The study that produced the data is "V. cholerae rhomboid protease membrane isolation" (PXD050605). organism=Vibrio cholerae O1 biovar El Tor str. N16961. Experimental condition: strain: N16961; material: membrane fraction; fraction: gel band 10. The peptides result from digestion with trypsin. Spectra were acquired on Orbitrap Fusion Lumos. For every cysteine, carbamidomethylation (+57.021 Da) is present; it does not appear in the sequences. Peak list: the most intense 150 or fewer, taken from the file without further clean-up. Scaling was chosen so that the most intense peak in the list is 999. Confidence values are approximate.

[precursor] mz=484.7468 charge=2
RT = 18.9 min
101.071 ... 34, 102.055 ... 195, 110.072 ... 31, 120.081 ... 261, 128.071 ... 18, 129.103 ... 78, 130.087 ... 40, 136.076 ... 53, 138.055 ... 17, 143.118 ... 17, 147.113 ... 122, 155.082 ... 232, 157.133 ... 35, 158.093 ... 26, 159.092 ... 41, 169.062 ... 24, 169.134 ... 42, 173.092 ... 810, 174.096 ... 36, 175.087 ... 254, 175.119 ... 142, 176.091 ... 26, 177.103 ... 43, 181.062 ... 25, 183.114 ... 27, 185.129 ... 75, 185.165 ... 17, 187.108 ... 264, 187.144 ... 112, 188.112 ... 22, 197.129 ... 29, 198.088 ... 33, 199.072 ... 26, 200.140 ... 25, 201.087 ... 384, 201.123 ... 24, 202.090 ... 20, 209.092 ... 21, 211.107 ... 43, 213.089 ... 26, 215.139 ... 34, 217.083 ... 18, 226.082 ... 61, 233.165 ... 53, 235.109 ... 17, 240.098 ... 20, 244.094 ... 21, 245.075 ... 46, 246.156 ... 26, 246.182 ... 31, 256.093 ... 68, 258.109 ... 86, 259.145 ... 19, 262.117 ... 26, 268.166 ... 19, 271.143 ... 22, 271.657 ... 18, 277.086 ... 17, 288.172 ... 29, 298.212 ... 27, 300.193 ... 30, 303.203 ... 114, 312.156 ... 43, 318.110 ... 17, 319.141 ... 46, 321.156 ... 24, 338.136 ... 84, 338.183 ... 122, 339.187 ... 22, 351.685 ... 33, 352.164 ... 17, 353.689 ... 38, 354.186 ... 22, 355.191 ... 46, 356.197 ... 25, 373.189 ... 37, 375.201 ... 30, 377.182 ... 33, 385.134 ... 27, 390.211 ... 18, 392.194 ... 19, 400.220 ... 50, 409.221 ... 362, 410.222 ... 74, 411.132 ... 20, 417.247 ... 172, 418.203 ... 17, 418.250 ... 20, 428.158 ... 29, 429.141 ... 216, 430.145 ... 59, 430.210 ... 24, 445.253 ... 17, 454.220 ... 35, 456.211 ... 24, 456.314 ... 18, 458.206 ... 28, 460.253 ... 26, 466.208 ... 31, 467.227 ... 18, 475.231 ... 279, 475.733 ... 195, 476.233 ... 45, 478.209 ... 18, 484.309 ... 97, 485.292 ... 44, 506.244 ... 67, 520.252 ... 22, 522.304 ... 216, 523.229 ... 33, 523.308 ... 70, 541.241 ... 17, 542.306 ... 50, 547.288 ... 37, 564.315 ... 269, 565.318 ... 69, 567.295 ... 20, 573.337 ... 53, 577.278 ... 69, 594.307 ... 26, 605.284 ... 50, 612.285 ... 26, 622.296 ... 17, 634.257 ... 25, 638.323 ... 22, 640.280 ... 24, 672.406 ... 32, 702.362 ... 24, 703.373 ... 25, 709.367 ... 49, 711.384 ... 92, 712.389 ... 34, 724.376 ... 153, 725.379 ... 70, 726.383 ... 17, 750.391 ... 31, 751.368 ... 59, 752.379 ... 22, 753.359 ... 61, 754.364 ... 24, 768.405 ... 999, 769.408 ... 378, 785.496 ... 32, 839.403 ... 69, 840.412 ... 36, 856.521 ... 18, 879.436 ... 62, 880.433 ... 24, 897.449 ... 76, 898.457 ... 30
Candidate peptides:
- AEGFFNGVK	confident, 99%
Formula: C45H65N11O13 | Calculated mass: 967.4763 Da | Precursor mass error: +2.8 ppm | Intensity explained: 43% | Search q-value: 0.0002 | Protein: Chaperone protein DnaJ (dnaJ, O34242) | Taxon: Vibrio cholerae
Identified fragments: 102.055 Imm-E, 120.081 Imm-F, 129.103 y1-H2O, 130.087 y1-NH3, 147.113 y1, 173.092 a2, 174.096 a2 M+1, 201.087 b2, 202.090 b2 M+1, 240.098 b3-H2O, 246.182 y2, 258.109 b3, 262.117 internal FN, 271.143 internal NGV, 303.203 y3, 319.141 internal FNG, 352.164 internal GFF, 400.220 y4-NH3, 417.247 y4, 418.250 y4 M+1, 466.208 internal GFFN, 547.288 y5-NH3, 564.315 y5, 565.318 y5 M+1, 711.384 y6, 712.389 y6 M+1, 768.405 y7, 769.408 y7 M+1, 879.436 y8-H2O, 880.433 y8-H2O M+1, 897.449 y8, 898.457 y8 M+1